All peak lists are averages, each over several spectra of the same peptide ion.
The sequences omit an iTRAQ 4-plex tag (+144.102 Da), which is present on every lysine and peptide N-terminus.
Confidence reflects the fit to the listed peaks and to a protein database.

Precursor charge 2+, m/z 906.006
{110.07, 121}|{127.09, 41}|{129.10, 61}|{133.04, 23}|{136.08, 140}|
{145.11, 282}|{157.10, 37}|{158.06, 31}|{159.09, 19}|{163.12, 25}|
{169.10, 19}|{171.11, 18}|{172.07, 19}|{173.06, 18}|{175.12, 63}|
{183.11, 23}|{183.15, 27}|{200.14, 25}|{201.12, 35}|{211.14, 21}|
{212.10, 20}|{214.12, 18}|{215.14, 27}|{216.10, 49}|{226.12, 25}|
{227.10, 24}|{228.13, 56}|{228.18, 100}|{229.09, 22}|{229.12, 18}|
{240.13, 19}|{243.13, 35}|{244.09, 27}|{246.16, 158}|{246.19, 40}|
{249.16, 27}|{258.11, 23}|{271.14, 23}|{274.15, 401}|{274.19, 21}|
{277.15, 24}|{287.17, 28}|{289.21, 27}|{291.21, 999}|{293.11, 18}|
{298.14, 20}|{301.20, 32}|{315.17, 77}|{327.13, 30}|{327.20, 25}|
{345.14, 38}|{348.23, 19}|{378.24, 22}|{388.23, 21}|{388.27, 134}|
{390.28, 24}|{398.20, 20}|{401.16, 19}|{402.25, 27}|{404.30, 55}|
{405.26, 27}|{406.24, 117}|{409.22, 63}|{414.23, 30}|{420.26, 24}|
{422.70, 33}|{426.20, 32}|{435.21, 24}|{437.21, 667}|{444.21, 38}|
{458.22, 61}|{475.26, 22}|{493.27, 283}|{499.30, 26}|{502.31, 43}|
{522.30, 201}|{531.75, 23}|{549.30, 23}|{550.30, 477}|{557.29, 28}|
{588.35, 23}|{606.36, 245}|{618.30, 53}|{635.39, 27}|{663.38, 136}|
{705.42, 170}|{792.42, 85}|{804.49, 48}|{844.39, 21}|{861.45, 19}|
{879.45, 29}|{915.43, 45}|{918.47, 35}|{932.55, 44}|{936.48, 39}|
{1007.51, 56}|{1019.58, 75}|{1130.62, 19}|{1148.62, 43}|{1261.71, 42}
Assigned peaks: {"291.21": "y1+ +K", "406.24": "y2+ +D", "493.27": "y3+ +S", "606.36": "y4+ +L", "705.42": "y5+ +V", "804.49": "y6+ +V", "932.55": "y8+ +GA", "1019.58": "y9+ +S", "1148.62": "y10+ +E", "1261.71": "y11+ +L", "274.15": "b1+ +E", "437.21": "b2+ +Y", "550.30": "b3+ +I", "663.38": "b4+ +L", "792.42": "b5+ +E", "879.45": "b6+ +S", "936.48": "b7+ +G", "1007.51": "b8+ +A", "274.19": "y1-NH3+", "388.23": "y2-H2O+", "475.26": "y3-H2O+", "588.35": "y4-H2O+", "1130.62": "y10-H2O+", "861.45": "b6-H2O+", "918.47": "b7-H2O+", "246.16": "a1+", "409.22": "a2+", "522.30": "a3+", "635.39": "a4+", "171.11": "int. AV", "183.11": "int. LS-H2O", "201.12": "int. LS", "215.14": "int. LE-CO", "216.10": "int. SGA", "228.13": "int. GAV", "243.13": "int. LE", "249.16": "int. YI-CO", "277.15": "int. YI", "315.17": "int. SGAV", "327.20": "int. GAVV", "345.14": "int. ESGA", "136.08": "imm Y", "145.11": "cleaved tag"}
Plausible peptides:
1) EYILESGAVVLSDK 99%
Mods: only the fixed ones
Monoisotopic mass: 1809.9968 Da
Explained intensity: 74%
Bonds covered: 13 of 13
Residues whose order the peaks leave open: none

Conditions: Material from Plasmodium falciparum was analysed. Precursors were fragmented using HCD.